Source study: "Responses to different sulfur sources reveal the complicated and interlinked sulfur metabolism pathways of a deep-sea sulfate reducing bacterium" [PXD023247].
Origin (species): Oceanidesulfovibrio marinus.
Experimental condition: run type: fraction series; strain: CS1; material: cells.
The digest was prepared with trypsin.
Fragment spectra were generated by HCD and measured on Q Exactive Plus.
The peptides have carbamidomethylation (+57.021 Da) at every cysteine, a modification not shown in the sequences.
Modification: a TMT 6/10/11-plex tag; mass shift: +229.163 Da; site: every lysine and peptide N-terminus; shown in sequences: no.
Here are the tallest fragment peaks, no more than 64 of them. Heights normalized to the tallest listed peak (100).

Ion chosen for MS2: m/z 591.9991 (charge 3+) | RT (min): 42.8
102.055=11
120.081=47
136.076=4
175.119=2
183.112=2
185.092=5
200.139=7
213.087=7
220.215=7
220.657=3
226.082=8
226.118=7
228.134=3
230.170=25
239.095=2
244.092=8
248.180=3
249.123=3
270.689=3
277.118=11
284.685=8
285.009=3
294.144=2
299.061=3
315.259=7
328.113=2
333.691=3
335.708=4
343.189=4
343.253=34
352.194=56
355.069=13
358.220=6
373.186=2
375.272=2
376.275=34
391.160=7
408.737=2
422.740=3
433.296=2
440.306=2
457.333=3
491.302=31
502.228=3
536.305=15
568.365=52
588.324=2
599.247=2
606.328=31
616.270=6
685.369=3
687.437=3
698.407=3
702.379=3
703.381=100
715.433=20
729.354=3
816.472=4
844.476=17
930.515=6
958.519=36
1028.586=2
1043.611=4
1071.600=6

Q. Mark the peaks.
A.
703.381 y4
352.194 y4^2
568.365 b3
120.081 immonium F
958.519 b6
343.253 b1
376.275 y1
491.302 y2
606.328 y3
230.170 intact tag
715.433 b4
844.476 b5
277.118 internal FE
102.055 immonium E
226.082 internal EN-18
244.092 internal EN
213.087 internal PD
200.139 internal NL-28
391.160 internal FEN
315.259 a1
226.118 internal PQ
1071.600 b7
616.270 internal PQFEN
930.515 y6
185.092 internal PD-28
816.472 y5
343.189 y4-18^2
1043.611 a7
228.134 internal NL
687.437 a4
502.228 internal PQFE
685.369 y4-18
249.123 internal FE-28
729.354 internal PQFENL
698.407 b4-17
440.306 b2
408.737 y5^2
373.186 internal PQF
588.324 y3-18
328.113 internal PDD

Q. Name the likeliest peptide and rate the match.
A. IPQFENLPDDK
Estimated confidence: 0.99

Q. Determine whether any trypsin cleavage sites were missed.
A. Missed cleavages: none.

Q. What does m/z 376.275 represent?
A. That peak, m/z 376.275, is y1: the last residue (K), charge 1+.

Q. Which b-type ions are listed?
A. b1, b2, b3, b4, b5, b6 and b7.

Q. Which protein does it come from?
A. Cyclic nucleotide-binding domain-containing protein (E8L03_01095, A0ABX6NDD5), residues 9 to 19; number of other genes with the same peptide: 1.